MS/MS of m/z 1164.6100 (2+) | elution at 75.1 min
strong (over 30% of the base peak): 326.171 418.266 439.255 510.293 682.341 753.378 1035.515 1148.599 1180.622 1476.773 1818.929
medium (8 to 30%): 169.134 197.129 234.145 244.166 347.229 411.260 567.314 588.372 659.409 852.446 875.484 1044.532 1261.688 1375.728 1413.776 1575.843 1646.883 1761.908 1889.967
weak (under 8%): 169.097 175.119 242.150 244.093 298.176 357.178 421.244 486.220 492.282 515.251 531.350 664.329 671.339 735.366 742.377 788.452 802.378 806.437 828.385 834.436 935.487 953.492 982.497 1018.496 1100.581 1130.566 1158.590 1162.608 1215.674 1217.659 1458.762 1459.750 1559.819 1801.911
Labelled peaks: a2+ 169.134; b2+ 197.129; y2+ 234.145; int LAG 242.150; int AGD 244.093; a3+ 298.176; b3+ 326.171; y3+ 347.229; int LAGD 357.178; a4+ 411.260; y4+ 418.266; b4-H2O+ 421.244; b4+ 439.255; b5-H2O+ 492.282; b5+ 510.293; y5+ 531.350; b6+ 567.314; y6+ 588.372; y7+ 659.409; b7-H2O+ 664.329; b7+ 682.341; b8-H2O+ 735.366; b8+ 753.378; y8+ 788.452; b9-H2O+ 834.436; b9+ 852.446; y9+ 875.484; b10-H2O+ 935.487; b10+ 953.492; y10-NH3+ 1018.496; y10+ 1035.515; y11+ 1148.599; b12-H2O+ 1162.608; b12+ 1180.622; y12+ 1261.688; y13+ 1375.728; y14-H2O+ 1458.762; y14-NH3+ 1459.750; y14+ 1476.773; y15+ 1575.843; y16+ 1646.883; y17+ 1761.908; y18-NH3+ 1801.911; y18+ 1818.929; y19+ 1889.967
Possible sequences:
* (+26.02)-VAELAGDAVTNIIC(+57.02)SEAGLALSK	85%
Modified residues: an acetaldehyde adduct on the N-terminus and carbamidomethylation on C14
Mass error: +0.5 ppm
Share of listed intensity explained: 92%
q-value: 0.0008
Source protein: ABC-type transporter, periplasmic component: HAAT family (livK2, Q0K7B6)
Taxon: Cupriavidus necator
Precursor neutral mass: 2327.205 Da

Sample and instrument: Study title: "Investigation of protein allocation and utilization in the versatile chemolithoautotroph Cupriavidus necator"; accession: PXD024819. Source species: Cupriavidus necator H16. Sample conditions: strain: H16 (DSM 428); genome: GCA_000009285.2; material: whole cells; setting: chemostat steady state; medium: minimal medium, ammonium limitation (fructose carbon source); dilution rate: 0.25 per hour. Digest: trypsin. Setup: Q Exactive HF, HCD.